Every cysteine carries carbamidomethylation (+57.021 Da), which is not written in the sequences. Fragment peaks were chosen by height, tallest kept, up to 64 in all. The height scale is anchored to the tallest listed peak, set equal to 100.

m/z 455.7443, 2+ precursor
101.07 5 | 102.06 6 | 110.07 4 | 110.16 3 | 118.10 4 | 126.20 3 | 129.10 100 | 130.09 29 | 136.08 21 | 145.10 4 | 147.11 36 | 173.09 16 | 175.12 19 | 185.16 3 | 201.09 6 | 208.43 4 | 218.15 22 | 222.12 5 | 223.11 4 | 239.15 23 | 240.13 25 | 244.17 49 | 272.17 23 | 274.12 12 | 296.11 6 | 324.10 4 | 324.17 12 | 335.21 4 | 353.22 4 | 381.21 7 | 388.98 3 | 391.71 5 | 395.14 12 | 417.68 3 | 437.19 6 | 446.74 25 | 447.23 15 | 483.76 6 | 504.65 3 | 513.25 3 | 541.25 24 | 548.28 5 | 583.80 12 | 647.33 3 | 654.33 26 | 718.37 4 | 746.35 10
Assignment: QKICYAK
P(correct): 99%
Modifications: only the fixed ones
Molecular formula: C40H67N11O11S
Intensity explained: 65%
Cleavages seen: 6 of 6
Source protein: DNA-dependent protein kinase catalytic subunit (PRKDC, P78527)
Protein positions: 4042-4048
Organism: Homo sapiens
Observed mass: 909.474 Da
Residues whose order the peaks leave open: none
Annotation: {"a1": 101.07, "y1-H2O": 129.10, "y1-NH3": 130.09, "immonium Y": 136.08, "y1": 147.11, "y2": 218.15, "b2-H2O": 239.15, "b2-NH3": 240.13, "int. IC": 274.12, "int. CY-CO": 296.11, "int. CY": 324.10, "b3-NH3": 353.22, "y3": 381.21, "y6²⁺": 391.71, "int. CYA": 395.14, "int. ICY": 437.19, "precursor-H2O²⁺": 446.74, "precursor-NH3²⁺": 447.23, "b4-NH3": 513.25, "y4": 541.25, "y5": 654.33}

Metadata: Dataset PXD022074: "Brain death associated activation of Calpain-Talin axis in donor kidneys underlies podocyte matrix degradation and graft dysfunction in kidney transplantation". The analysed material came from Homo sapiens. Conditions of this sample: run type: fraction series; material: kidney cortex biopsy, pooled; fraction: gel slice 03. The sample was digested using trypsin. For these measurements the instrument was Q Exactive HF.